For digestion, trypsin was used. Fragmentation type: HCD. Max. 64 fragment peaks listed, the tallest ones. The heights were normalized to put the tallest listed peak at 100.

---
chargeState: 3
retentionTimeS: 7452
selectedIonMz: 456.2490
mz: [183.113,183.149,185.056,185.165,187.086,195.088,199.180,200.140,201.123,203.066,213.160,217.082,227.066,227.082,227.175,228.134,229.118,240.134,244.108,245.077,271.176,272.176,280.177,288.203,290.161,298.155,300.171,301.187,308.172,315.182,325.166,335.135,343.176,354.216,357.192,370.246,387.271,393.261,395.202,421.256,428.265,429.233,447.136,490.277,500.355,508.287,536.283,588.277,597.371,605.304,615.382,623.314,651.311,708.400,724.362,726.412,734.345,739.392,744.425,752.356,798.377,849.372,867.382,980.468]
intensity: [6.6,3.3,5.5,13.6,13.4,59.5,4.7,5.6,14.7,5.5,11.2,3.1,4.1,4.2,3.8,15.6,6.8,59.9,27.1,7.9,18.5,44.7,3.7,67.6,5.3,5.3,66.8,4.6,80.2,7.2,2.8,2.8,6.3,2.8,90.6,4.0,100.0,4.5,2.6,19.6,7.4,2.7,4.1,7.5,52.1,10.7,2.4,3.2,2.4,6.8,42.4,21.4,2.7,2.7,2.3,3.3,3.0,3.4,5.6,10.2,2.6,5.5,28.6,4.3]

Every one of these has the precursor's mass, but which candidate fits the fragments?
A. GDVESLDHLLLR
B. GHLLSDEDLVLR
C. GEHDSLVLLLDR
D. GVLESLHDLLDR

GHLLSDEDLVLR, option B.

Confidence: almost certain, 99%
Fragment matches:
mz,ion
387.271,y3
308.172,b3
288.203,y2
195.088,b2
500.355,y4
615.382,y5
867.382,b8
623.314,b6
421.256,b4
271.176,y2-NH3
201.123,internal-LS
185.165,internal-LV-CO
213.160,internal-LV
508.287,b5
752.356,b7
245.077,internal-DE
490.277,b5-H2O
605.304,b6-H2O
229.118,internal-DL
183.113,internal-LS-H2O
744.425,y6
203.066,internal-SD
185.056,internal-SD-H2O
849.372,b8-H2O
290.161,b3-H2O
199.180,internal-LL-CO
393.261,a4
980.468,b9
447.136,internal-SDED
227.066,internal-DE-H2O
370.246,y3-NH3
227.175,internal-LL
280.177,a3
726.412,y6-H2O
217.082,internal-DE-CO
734.345,b7-H2O
429.233,internal-LLSD
597.371,y5-H2O
724.362,a7